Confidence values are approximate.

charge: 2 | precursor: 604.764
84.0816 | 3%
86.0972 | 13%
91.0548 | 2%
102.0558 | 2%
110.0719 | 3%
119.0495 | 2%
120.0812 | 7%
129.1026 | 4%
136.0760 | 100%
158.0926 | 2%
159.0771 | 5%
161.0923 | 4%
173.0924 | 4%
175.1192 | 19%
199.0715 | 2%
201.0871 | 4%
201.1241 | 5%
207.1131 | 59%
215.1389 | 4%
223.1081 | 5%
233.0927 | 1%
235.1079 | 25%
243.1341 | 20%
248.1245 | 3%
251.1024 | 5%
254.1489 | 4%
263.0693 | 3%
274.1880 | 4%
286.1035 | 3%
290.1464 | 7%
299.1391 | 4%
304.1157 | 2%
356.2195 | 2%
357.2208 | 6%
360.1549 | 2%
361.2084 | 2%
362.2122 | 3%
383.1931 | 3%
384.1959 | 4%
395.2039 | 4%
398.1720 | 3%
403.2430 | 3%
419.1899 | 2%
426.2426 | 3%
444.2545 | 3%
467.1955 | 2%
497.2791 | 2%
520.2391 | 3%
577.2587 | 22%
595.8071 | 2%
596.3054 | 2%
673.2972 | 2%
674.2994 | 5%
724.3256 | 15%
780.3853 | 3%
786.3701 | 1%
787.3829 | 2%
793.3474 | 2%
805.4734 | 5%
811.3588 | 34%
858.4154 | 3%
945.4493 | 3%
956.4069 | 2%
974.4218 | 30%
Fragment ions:
ion	m/z
y1	175.1192
y2	290.1464
y3	419.1899
y4	520.2391
y5	577.2587
y6	724.3256
y7	811.3588
y8	974.4218
b2	235.1079
b3	398.1720
y1-NH3	158.0926
y7-H2O	793.3474
y8-H2O	956.4069
b4-H2O	467.1955
a2	207.1131
internal GT	159.0771
internal YS-CO	223.1081
internal YS-H2O	233.0927
internal YS	251.1024
imm E	102.0558
imm F	120.0812
imm Y	136.0760
Rank 1: AYYSFGTEDR
Assignment confidence: confident, 99%
Mods: none
Calculated mass: 1207.5146 Da
Cleavages seen: 8 of 9
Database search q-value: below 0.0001
Protein: Surface antigen (D15) (Pden_2679, A1B5H2)
Residues: 474-483
Protein's organism: Paracoccus denitrificans
Precursor neutral mass: 1207.513 Da
Order not fixed by the main ion series: A1-Y2

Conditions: Sampled organism(s): Paracoccus denitrificans PD1222. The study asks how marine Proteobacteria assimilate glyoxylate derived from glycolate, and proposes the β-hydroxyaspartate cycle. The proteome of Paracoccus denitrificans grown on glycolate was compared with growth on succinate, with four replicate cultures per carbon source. Sample details: strain: PD1222; material: cells; time: mid-exponential phase; extract: SDS lysate, tryptic peptides (SP3). Digested with trypsin. Spectrometer: Q Exactive.